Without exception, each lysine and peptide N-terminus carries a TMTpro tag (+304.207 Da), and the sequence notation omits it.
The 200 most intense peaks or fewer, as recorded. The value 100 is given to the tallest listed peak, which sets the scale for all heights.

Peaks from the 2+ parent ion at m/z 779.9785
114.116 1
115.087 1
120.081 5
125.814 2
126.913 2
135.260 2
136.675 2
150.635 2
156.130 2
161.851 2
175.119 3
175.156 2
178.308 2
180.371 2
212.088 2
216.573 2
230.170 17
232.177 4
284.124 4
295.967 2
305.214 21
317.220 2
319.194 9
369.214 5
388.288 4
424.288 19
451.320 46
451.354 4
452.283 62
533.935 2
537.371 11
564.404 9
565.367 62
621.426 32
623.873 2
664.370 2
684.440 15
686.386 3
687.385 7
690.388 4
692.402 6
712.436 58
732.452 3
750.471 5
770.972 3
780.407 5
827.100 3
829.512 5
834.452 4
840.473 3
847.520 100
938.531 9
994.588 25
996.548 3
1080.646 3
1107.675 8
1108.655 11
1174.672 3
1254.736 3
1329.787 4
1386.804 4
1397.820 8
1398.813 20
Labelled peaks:
y1 +K 451.320
y2 +I 564.404
y3 +G 621.426
y4 +E 750.471
y5 +P 847.520
y6 +F 994.588
y7 +L 1107.675
b1 +F 452.283
b2 +L 565.367
b3 +F 712.436
b5 +PE 938.531
y4-H2O 732.452
y5-H2O 829.512
a1 424.288
a2 537.371
a3 684.440
prec-H2O²⁺ 770.972
int PEG 284.124
F immonium 120.081
intact tag 305.214
Likeliest peptide: FLFPEGIK
Confidence: near certain, 99%
Modified residues: only the fixed ones
Chemical formula: C64[13C]14H121N11[15N]4O17
Calculated mass: 1557.9416 Da
Explained intensity: 74%
Backbone bonds with an ion: 7 of 7
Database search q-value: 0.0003
Stretches of unproven order: none

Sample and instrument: Organism of origin: Mus musculus. Digestion of the proteins employed trypsin. The measurements were made on Orbitrap Fusion Lumos.